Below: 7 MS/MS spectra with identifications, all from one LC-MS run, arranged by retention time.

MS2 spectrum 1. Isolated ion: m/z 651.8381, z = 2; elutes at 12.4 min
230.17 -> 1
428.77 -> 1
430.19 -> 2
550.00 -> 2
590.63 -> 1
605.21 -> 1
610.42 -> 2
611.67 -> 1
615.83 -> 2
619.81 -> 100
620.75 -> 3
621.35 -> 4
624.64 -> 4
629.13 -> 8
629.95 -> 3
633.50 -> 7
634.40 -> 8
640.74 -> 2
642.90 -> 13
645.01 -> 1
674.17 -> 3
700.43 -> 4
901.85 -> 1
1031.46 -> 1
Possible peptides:
* (tmt)-AAQEAPSM(ox)PR | strong
Elemental formula: C51[13C]4H92N15[15N]O18S
Protein: 2-aminoethanethiol dioxygenase (Ado, A0AA74KTB8)
Residues: 20-29
Neutral mass: 1301.662 Da
Residues the ladder does not order: A1-E4, P6-M8, P9-R10
Fragment ions:
y6	674.17
b4	629.13
b5	700.43
b8	1031.46
precursor-H2O++	642.90
b4 13C	629.95

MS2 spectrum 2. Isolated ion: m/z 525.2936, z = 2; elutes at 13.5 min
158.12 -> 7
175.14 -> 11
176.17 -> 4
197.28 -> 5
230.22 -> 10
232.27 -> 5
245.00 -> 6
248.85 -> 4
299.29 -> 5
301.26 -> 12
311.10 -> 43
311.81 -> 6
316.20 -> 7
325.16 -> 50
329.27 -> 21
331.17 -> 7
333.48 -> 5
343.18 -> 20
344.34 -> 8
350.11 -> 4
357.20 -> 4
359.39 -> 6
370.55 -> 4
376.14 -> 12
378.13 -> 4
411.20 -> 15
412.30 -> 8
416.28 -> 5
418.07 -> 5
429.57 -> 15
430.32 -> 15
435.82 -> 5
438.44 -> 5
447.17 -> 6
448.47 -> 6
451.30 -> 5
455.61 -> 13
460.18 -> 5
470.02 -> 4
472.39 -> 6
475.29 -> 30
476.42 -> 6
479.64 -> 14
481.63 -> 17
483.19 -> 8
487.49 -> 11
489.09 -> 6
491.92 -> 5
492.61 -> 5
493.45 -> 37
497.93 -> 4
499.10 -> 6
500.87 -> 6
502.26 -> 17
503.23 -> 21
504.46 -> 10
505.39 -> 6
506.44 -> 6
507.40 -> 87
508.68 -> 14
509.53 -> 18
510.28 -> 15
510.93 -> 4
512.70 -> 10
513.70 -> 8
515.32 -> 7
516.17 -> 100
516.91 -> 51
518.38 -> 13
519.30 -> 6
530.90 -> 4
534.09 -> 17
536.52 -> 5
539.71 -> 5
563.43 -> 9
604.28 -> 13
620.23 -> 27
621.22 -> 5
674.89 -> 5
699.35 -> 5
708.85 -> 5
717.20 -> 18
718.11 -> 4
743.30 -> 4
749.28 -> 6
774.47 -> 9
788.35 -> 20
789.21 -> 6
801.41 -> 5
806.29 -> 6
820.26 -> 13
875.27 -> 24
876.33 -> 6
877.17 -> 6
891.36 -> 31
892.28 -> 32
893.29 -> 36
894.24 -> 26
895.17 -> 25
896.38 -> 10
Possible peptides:
* (tmt)-AESSLASR | strong
Elemental formula: C40[13C]4H77N12[15N]O16
Protein: Coiled-coil domain-containing protein 141 (Ccdc141, E9Q8Q6)
Residues: 1298-1305
Neutral mass: 1048.573 Da
Residues the ladder does not order: none
Fragment ions:
y1	175.14
y6	620.23
y6++	311.10
y7	749.28
b2	430.32
b4	604.28
b5	717.20
b6	788.35
b7	875.27
y2-NH3	245.00
b3-H2O	499.10
a3	489.09
precursor-H2O++	516.17
y6 13C	621.22
b5 13C	718.11
b6 13C	789.21
b7 13C	876.33

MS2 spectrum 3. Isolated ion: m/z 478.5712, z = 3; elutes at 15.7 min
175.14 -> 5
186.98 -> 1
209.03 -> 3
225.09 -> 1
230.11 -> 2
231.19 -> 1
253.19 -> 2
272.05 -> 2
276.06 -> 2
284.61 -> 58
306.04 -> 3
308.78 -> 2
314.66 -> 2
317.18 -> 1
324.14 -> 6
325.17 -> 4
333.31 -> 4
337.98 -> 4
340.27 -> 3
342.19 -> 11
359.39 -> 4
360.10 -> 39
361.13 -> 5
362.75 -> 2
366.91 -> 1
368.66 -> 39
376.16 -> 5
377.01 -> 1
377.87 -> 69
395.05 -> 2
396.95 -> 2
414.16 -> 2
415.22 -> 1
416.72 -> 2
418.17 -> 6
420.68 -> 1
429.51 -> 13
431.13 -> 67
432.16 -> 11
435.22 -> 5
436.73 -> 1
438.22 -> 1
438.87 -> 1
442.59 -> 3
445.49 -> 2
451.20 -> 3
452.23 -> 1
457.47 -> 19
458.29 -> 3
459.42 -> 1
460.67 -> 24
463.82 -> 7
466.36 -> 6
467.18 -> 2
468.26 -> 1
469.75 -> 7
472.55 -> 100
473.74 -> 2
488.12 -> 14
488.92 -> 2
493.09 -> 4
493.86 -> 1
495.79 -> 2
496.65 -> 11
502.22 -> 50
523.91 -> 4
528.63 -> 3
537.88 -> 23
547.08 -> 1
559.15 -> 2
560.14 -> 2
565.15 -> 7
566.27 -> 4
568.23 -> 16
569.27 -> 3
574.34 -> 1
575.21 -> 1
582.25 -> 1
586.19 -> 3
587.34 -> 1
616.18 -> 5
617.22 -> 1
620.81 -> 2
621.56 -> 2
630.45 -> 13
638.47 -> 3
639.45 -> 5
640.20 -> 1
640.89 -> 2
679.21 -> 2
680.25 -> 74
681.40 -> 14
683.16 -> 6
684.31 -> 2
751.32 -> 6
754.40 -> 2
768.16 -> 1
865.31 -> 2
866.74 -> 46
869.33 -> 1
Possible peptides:
* (tmt)-STFDADHAGQR | very strong
Elemental formula: C57[13C]4H93N18[15N]O21
Protein: YLP motif-containing protein 1 (Ylpm1, Q9R0I7)
Residues: 915-925
Neutral mass: 1432.692 Da
Residues the ladder does not order: S1-T2, G9-Q10
Fragment ions:
y1	175.14
y3	360.10
y4	431.13
y5	568.23
y5++	284.61
y6	683.16
y6++	342.19
y7++	377.87
y8++	435.22
b2	418.17
b3	565.15
b4	680.25
b5	751.32
b7++	502.22
b8++	537.88
b10++	630.45
y4-NH3	414.16
precursor-H2O+++	472.55
y3 13C	361.13
y4 13C	432.16
y5 13C	569.27
b4 13C	681.40
y6 13C	684.31

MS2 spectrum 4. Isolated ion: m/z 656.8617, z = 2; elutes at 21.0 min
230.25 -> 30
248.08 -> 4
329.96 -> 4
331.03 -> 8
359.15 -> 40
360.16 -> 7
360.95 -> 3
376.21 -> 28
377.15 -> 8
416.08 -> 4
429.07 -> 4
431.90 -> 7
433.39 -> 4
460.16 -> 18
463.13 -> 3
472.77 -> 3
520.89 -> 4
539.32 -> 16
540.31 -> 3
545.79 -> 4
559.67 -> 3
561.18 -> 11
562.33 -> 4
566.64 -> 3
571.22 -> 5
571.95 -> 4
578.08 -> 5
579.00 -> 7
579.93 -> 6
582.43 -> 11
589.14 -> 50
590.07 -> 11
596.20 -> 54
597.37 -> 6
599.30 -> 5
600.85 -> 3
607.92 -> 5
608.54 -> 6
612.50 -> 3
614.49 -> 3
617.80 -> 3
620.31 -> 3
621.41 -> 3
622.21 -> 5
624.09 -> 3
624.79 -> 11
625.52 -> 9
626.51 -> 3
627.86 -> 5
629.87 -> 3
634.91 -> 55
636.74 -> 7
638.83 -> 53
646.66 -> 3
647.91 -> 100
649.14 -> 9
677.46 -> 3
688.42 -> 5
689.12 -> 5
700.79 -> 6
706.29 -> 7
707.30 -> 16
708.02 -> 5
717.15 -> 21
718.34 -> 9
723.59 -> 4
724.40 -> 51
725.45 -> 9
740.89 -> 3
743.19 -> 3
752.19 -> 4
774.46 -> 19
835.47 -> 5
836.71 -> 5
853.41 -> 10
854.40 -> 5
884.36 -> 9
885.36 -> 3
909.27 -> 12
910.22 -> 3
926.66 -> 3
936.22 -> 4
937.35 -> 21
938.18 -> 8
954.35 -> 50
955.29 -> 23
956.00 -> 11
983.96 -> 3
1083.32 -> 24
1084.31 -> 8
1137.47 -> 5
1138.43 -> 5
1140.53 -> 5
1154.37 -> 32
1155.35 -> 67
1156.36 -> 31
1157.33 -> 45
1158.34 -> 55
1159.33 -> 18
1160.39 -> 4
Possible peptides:
* (tmt)-ETEQGYK(tmt) | very strong
Elemental formula: C52[13C]8H95N11[15N]2O19
Neutral mass: 1311.709 Da
Residues the ladder does not order: none
Fragment ions:
y1	376.21
y2	539.32
y3	596.20
y4	724.40
y5	853.41
y6	954.35
b1	359.15
b2	460.16
b3	589.14
b4	717.15
b5	774.46
b6	937.35
y4-NH3	707.30
b3-H2O	571.22
a1	331.03
a3	561.18
precursor-H2O++	647.91
b1 13C	360.16
y1 13C	377.15
y2 13C	540.31
b3 13C	590.07
y3 13C	597.37
b4 13C	718.34
y4 13C	725.45
y5 13C	854.40
b6 13C	938.18
y6 13C	955.29

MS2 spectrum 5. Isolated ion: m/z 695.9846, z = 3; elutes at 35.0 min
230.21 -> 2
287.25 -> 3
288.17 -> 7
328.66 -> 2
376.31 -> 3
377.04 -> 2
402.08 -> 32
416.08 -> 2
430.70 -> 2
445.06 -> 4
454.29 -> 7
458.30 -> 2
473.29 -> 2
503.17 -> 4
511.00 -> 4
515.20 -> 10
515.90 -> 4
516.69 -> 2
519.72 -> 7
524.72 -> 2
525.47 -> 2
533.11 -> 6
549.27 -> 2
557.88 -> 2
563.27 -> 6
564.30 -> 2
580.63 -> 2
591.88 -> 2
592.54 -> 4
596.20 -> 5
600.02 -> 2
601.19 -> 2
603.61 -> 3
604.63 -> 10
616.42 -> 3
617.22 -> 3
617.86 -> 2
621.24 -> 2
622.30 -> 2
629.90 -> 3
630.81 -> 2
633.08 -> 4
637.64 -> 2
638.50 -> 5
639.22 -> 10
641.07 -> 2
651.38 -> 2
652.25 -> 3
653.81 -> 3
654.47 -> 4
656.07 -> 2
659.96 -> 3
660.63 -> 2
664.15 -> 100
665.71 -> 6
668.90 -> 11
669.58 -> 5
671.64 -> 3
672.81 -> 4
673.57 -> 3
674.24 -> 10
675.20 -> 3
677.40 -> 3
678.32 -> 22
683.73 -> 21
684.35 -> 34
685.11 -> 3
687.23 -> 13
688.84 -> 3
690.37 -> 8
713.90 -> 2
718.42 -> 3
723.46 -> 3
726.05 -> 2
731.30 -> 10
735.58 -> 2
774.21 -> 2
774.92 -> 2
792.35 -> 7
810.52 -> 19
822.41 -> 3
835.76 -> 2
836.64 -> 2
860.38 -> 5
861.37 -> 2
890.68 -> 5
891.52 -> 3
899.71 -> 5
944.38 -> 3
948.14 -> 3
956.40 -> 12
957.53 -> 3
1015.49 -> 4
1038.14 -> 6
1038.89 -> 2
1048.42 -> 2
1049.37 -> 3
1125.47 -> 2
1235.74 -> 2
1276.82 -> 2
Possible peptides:
* (tmt)-SGSM(ox)DSPMSTENNSQLR | strong
Elemental formula: C78[13C]4H137N24[15N]O34S2
Protein: von Willebrand factor A domain-containing protein 5A (Vwa5a, Q99KC8)
Residues: 289-305
Neutral mass: 2084.932 Da
Residues the ladder does not order: S1-S6, P7-M8
Fragment ions:
y2	288.17
y3	416.08
y4	503.17
y5	617.22
y6	731.30
y7	860.38
y9	1048.42
y9++	524.72
y11++	639.22
b6	810.52
b9	1125.47
b11++	678.32
b16++	956.40
b10-H2O++	604.63
y7 13C	861.37

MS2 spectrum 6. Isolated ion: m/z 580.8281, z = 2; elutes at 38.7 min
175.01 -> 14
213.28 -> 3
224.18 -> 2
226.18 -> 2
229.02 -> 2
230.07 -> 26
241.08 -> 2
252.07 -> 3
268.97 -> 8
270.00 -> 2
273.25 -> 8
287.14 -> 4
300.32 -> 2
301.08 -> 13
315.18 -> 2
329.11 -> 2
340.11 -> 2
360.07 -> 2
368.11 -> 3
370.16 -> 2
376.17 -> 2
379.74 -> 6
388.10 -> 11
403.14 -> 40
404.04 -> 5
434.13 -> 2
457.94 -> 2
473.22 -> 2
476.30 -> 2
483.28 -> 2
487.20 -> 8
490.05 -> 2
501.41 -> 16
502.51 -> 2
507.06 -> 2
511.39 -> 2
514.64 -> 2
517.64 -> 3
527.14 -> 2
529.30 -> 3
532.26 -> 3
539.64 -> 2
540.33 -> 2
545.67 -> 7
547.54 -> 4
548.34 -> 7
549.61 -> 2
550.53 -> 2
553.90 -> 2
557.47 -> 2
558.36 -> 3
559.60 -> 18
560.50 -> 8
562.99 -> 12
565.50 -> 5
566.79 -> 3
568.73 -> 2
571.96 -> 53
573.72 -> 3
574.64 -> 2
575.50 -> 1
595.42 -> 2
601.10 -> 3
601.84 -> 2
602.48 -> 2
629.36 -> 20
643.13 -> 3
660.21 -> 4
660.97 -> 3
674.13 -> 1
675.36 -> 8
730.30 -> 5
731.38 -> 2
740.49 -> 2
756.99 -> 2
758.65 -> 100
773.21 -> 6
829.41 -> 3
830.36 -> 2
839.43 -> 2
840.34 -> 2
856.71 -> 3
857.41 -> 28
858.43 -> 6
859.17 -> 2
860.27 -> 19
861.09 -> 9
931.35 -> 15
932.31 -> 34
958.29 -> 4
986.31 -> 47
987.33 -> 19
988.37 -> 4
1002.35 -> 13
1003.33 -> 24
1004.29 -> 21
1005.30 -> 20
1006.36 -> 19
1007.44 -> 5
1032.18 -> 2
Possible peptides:
* (tmt)-ASLQEVER | very strong
Elemental formula: C46[13C]4H86N13[15N]O17
Protein: Rootletin (Crocc, Q8CJ40)
Residues: 1267-1274
Neutral mass: 1159.642 Da
Residues the ladder does not order: none
Fragment ions:
y1	175.01
y3	403.14
y4	532.26
y5	660.21
y6	773.21
y7	860.27
b1	301.08
b2	388.10
b3	501.41
b4	629.36
b6	857.41
b7	986.31
y2-NH3	287.14
y5-NH3	643.13
b3-H2O	483.28
a1	273.25
a2	360.07
a3	473.22
precursor-H2O++	571.96
y3 13C	404.04
b3 13C	502.51
b6 13C	858.43
y7 13C	861.09
b7 13C	987.33

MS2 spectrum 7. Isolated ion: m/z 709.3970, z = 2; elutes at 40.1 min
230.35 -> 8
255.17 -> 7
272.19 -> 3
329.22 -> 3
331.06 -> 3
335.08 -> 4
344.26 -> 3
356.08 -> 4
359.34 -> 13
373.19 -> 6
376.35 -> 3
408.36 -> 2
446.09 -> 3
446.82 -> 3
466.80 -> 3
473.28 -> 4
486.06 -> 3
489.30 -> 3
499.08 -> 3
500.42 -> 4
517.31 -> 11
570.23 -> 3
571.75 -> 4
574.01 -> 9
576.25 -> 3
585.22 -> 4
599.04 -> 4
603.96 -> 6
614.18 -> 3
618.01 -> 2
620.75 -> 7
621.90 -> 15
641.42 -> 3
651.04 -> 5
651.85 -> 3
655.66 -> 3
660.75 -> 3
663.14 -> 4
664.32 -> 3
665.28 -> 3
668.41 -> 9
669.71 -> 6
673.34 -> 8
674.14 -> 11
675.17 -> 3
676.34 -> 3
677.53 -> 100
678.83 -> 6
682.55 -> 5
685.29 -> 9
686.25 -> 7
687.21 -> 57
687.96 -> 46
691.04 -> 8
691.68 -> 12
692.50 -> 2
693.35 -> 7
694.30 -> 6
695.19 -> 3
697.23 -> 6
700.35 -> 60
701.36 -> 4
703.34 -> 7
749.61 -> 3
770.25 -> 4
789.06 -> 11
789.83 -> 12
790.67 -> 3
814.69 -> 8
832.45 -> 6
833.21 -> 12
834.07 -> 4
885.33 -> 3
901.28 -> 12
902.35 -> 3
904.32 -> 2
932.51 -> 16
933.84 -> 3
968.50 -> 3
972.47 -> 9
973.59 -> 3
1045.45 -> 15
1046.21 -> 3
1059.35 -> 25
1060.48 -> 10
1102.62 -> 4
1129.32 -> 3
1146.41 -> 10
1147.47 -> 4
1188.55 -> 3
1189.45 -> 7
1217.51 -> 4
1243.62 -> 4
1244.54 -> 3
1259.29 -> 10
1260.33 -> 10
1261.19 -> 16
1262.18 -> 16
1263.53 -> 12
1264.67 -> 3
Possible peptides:
* (tmt)-ESASTQVITPR | very strong
Elemental formula: C57[13C]4H105N16[15N]O21
Protein: Bromodomain PHD finger transcription factor (Bptf, A2A654)
Residues: 1636-1646
Neutral mass: 1416.779 Da
Residues the ladder does not order: S4-Q6
Fragment ions:
y2	272.19
y3	373.19
y4	486.06
y5	585.22
y8	901.28
y9	972.47
y10	1059.35
b1	359.34
b2	446.09
b3	517.31
b6	833.21
b7	932.51
b8	1045.45
b9	1146.41
b10	1243.62
y3-NH3	356.08
b3-H2O	499.08
b5-H2O	687.21
a1	331.06
a3	489.30
a4	576.25
precursor-H2O++	700.35
b6 13C	834.07
y8 13C	902.35
y9 13C	973.59
y10 13C	1060.48
b9 13C	1147.47
b10 13C	1244.54

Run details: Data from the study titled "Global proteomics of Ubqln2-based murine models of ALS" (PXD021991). Species in the dataset: Homo sapiens and Mus musculus. The study asks how loss or mutation of the proteasome shuttle UBQLN2, linked to familial ALS/FTD, changes the proteome of mouse neural tissue. This dataset is one TMT10-plex of hippocampus from Ubqln2 knockout and wild-type littermate male mice. It was split into 12 high-pH reversed-phase fractions, each analysed by SPS-MS3. Conditions of this sample: material: hippocampus; tmt channels: Ubqln2 knockout and wild type littermates mixed; method: TMT10-plex SPS-MS3, Orbitrap Fusion; fraction: 8. The peptides result from digestion with trypsin. The spectra were recorded with CID fragmentation. Fragment m/z values are accurate only to about 0.5.